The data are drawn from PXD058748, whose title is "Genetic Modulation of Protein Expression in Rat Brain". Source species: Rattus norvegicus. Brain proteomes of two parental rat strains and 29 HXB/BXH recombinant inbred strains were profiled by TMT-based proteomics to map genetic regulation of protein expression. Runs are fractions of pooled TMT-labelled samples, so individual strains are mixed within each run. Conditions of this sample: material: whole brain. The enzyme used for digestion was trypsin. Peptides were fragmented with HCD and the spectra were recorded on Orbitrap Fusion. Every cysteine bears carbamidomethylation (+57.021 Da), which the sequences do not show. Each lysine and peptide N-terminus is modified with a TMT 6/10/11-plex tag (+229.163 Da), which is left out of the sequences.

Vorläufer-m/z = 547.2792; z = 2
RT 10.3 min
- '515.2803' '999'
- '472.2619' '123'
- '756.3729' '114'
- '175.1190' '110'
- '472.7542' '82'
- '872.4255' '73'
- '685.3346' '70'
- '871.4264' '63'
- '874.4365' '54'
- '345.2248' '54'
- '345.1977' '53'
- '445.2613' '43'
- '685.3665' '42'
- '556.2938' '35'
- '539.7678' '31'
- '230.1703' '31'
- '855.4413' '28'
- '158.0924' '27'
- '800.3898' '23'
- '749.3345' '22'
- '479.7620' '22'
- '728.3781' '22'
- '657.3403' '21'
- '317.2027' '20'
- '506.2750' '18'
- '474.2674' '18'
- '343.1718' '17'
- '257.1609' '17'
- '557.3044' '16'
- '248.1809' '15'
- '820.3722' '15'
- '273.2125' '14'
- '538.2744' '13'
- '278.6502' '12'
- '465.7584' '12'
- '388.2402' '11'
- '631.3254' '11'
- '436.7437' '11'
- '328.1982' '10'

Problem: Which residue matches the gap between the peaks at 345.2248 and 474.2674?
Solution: Gap 129.0426: glutamate (E), residue mass 129.0426.

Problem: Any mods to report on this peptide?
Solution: Yes: oxidation on M3.

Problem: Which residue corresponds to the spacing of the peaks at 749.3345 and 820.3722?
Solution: gap=71.0377; residue=alanine (A); residue mass=71.0371

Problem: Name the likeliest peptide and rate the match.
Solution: {"DQM[Oxidation]EAVR": 0.99}

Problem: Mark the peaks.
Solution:
158.0924,y1-NH3
175.1190,y1
230.1703,cleaved tag
257.1609,y2-NH3
317.2027,a1
328.1982,y3-NH3
345.1977,b1
345.2248,y3
445.2613,a2
474.2674,y4
515.2803,precursor-CH4SO 2+
538.2744,precursor-H2O 2+
556.2938,b3-CH4SO
557.3044,y5-CH4SO
685.3346,b4-CH4SO
685.3665,y6-CH4SO
749.3345,b4
756.3729,b5-CH4SO
820.3722,b5
855.4413,b6-CH4SO

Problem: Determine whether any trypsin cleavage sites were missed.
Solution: It has none.